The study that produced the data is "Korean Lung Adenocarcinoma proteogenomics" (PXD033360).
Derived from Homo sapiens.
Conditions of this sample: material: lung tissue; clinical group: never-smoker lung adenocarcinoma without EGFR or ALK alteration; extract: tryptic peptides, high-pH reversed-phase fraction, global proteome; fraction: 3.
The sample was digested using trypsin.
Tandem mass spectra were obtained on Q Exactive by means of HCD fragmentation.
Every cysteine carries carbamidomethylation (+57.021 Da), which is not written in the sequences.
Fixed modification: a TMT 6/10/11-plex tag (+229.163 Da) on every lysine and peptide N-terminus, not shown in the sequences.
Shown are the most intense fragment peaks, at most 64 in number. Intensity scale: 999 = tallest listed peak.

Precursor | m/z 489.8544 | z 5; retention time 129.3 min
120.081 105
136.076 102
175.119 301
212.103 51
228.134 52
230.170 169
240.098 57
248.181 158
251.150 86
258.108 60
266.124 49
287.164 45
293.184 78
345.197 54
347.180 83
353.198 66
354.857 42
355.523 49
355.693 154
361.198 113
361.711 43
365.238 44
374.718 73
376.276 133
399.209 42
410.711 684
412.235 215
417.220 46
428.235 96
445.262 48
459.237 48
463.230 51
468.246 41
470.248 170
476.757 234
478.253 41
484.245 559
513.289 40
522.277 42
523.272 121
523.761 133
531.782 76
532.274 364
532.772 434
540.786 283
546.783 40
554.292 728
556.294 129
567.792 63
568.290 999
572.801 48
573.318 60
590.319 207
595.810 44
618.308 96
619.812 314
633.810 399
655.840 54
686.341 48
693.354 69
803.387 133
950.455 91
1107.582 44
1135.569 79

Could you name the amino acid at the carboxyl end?
Arginine, symbol R.

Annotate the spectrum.
| m/z | ion |
|---|---|
| 120.081 | imm. F |
| 175.119 | y1 |
| 228.134 | int(VQ) |
| 230.170 | intact tag |
| 240.098 | int(QE-H2O) |
| 251.150 | int(LH) |
| 258.108 | int(QE) |
| 266.124 | int(HQ) |
| 287.164 | y5^2 |
| 345.197 | b1 |
| 347.180 | y6-NH3^2 |
| 353.198 | b4^2 |
| 355.693 | y6^2 |
| 361.198 | int(GFR) |
| 399.209 | int(QGGR) |
| 410.711 | b5^2 |
| 412.235 | y7^2 |
| 428.235 | y4-NH3 |
| 445.262 | y4 |
| 468.246 | y8-NH3^2 |
| 476.757 | y8^2 |
| 484.245 | b6^2 |
| 523.761 | b7-H2O^2 |
| 531.782 | y9-H2O^2 |
| 532.274 | y9-NH3^2 |
| 532.772 | b7^2 |
| 540.786 | y9^2 |
| 556.294 | y5-NH3 |
| 568.290 | b8^2 |
| 573.318 | y5 |
| 590.319 | y10^2 |
| 633.810 | b9^2 |
| 655.840 | y11^2 |
| 693.354 | y6-NH3 |
| 803.387 | b5-NH3 |
| 950.455 | b6-NH3 |
| 1107.582 | a8 |
| 1135.569 | b8 |

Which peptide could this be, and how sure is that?
DGFRDFPAMVQELHQGGRR
Confidence: 0.99
Competing matches: none in contention

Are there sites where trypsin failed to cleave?
Count: 2. Location: after R4 and R18.

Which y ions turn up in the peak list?
y1, y4, y5, y6, y7, y8, y9, y10 and y11.